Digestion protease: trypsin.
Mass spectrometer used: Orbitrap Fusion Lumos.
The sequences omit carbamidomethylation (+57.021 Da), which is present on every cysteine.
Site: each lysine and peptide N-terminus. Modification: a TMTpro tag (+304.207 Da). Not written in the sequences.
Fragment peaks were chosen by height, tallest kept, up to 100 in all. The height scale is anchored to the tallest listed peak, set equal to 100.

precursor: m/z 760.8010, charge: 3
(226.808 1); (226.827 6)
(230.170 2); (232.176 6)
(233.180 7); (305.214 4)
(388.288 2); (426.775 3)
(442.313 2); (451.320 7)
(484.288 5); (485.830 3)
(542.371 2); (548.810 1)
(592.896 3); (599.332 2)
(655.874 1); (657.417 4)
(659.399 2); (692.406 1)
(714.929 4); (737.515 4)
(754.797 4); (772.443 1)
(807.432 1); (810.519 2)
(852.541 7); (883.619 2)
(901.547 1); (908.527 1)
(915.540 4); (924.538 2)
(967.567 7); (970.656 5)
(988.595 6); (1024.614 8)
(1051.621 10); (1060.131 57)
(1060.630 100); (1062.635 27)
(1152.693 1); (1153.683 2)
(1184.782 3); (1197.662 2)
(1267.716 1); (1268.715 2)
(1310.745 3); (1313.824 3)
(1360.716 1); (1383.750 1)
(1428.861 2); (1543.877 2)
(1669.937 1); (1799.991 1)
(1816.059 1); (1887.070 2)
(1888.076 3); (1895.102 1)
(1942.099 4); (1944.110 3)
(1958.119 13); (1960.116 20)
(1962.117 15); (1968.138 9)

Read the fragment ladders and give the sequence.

For the precursor at m/z 760.8010 in charge state 3+, the neutral mass is 2279.381 Da.

Reading from the C-terminal end, the y series starts at water plus a proton (19.018):
y1 451.320: +432.302 = K(+304.21)
y2 883.619: +432.299 = K(+304.21)
y3 970.656: +87.037 = S
y5 1184.782: +214.126 = possibly L/I + T
y6 1313.824: +129.042 = E
y7 1428.861: +115.037 = D
y8 1543.877: +115.016 = D
Gap from the last y ion to MH+: 736.51 = K(+304.21) with the terminal +304.21

b-ion ladder, read starting at the N-terminus, from a single proton (1.007):
b1 737.515: +736.508 = K(+304.21) with the terminal +304.21
b2 852.541: +115.026 = D
b3 967.567: +115.026 = D
b5 1197.662: +230.095 = possibly E + T, or M + V
b6 1310.745: +113.083 = L/I
From the last b ion to the whole peptide (MH+, less water): 951.63 = a gap (residues unknown)

b 1197.662 plus y 1184.782 differs from the neutral mass plus two protons by 101.05 = T

The match is the peptide KDDETLSKK. Its calculated mass is 2279.384 Da. These steps cannot tell L from I.

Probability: 0.99
Labelled peaks: 305.214 (cleaved tag), 426.775 (b_2^2), 442.313 (y_2^2), 451.320 (y_1), 484.288 (b_3^2), 485.830 (y_3^2), 542.371 (y_4^2), 548.810 (b_4^2), 592.896 (y_5^2), 599.332 (b_5^2), 655.874 (b_6^2), 657.417 (y_6^2), 714.929 (y_7^2), 737.515 (b_1), 754.797 (precursor-H2O^3), 772.443 (y_8^2), 852.541 (b_2), 883.619 (y_2), 915.540 (b_8^2), 967.567 (b_3), 970.656 (y_3), 1184.782 (y_5), 1197.662 (b_5), 1310.745 (b_6), 1313.824 (y_6), 1428.861 (y_7), 1543.877 (y_8)